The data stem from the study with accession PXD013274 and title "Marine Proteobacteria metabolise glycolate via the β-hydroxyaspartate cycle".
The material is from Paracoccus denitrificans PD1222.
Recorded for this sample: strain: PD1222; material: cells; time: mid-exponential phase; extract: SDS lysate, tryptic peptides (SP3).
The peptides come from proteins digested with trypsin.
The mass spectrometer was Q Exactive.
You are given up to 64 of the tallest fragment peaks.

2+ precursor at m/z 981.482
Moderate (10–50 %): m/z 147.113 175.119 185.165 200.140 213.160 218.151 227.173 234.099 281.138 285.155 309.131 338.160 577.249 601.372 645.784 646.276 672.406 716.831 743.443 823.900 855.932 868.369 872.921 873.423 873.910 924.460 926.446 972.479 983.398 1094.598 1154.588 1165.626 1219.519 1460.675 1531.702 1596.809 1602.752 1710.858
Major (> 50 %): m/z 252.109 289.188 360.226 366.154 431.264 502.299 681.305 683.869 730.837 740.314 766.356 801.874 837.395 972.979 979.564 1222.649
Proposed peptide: GGHGGPNYGADHVAAVAAAAAK (confident, 99%)
PTMs: none
Theoretical neutral mass: 1960.9504 Da
Share of listed intensity explained: 88%
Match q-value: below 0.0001
Organism: Paracoccus denitrificans
Observed mass: 1960.949 Da
Order not fixed by the main ion series: P6-N7, H12-V13
Annotation:
ion	m/z
y1	147.11
y2	218.15
y3	289.19
y4	360.23
y5	431.26
y6	502.30
y7	601.37
y8	672.41
y9	743.44
y11	979.56
y12	1094.60
y13	1165.63
y14	1222.65
y17	1596.81
y19	1710.86
y19^2	855.93
y20^2	924.46
b3	252.11
b4	309.13
b5	366.15
b7	577.25
b8	740.31
b10	868.37
b11	983.40
b13	1219.52
b14^2	645.78
b15^2	681.31
b16	1460.68
b16^2	730.84
b17	1531.70
b17^2	766.36
b18	1602.75
b18^2	801.87
b19^2	837.40
b20^2	872.92
y2-H2O	200.14
b3-H2O	234.10
a4	281.14
a5	338.16
p-H2O^2	972.48
p-NH3^2	972.98
int(AAAA)	285.16
b20^2 isotope	873.42